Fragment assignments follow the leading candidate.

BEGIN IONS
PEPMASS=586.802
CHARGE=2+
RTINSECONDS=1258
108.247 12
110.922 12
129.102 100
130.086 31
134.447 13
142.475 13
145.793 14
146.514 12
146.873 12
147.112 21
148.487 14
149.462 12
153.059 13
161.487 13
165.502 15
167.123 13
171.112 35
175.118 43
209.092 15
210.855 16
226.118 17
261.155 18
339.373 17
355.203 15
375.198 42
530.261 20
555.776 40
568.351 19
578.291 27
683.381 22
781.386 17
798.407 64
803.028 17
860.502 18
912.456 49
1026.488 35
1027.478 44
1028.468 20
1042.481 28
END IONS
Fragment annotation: 147.112 is y1 +K, 261.155 is y2 +N, 375.198 is y3 +N, 530.261 is y10(2+), 171.112 is b2 +LG, 568.351 is b6, 683.381 is b7 +N[+0.9840], 798.407 is b8 +D, 912.456 is b9 +N, 1026.488 is b10 +N, 129.102 is y1-18, 130.086 is y1-17, 1042.481 is y10-17, 781.386 is b8-17, 578.291 is p-17(2+)
Candidates:
* LGAGLRN[+0.9840]DNNK, 0.95
PTMs: deamidation on N7
Calculated monoisotopic mass: 1171.5945 Da
Explained intensity: 55%
Backbone bonds with an ion: 7 of 10
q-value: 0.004
Protein match: TonB-dependent receptor (Fjoh_3901, A5FD15)
Location: 410-420
Organism: Flavobacterium johnsoniae
Neutral mass: 1171.589 Da
Order not fixed by the main ion series: A3-R6

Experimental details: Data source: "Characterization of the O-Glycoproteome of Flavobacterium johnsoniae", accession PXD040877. organism=Flavobacterium johnsoniae UW101. Conditions of this sample: strain: UW101; extract: SDS-PAGE gel bands, trypsin digest. Proteolysis was carried out with trypsin. The peptides were measured on Orbitrap Fusion Lumos.